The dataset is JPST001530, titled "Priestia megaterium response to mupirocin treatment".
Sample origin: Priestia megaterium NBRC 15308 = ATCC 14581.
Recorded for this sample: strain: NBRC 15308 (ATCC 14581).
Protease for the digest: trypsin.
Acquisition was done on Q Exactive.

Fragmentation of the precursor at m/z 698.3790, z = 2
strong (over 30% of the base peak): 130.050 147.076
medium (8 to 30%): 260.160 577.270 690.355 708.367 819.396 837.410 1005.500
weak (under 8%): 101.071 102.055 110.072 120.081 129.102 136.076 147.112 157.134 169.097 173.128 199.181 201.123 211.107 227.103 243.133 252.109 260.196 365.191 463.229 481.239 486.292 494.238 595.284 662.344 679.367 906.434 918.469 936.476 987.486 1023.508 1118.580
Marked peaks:
* 147.076 = y1
* 130.050 = y1-NH3
* 260.160 = y2
* 1005.500 = b9-H2O
* 819.396 = b7-H2O
* 690.355 = b6-H2O
* 837.410 = b7
* 577.270 = b5-H2O
* 708.367 = b6
* 110.072 = imm. H
* 201.123 = internal SL
* 243.133 = y2-NH3
* 102.055 = a1
* 595.284 = b5
* 173.128 = internal SL-CO
* 252.109 = internal HN
* 101.071 = imm. Q
* 481.239 = b4
* 936.476 = b8
* 494.238 = internal HNLE
* 463.229 = b4-H2O
* 1118.580 = b10-H2O
* 1023.508 = b9
* 365.191 = internal IHN
* 918.469 = b8-H2O
Rank 1: ETIHNLEVSLIQ (confident)
Chemical formula: C61H102N16O21; Calculated mass: 1394.7405 Da; Share of listed intensity explained: 87%; Backbone bonds with an ion: 8 of 11; Protein's organism: Priestia megaterium; Stretches of unproven order: E1-H4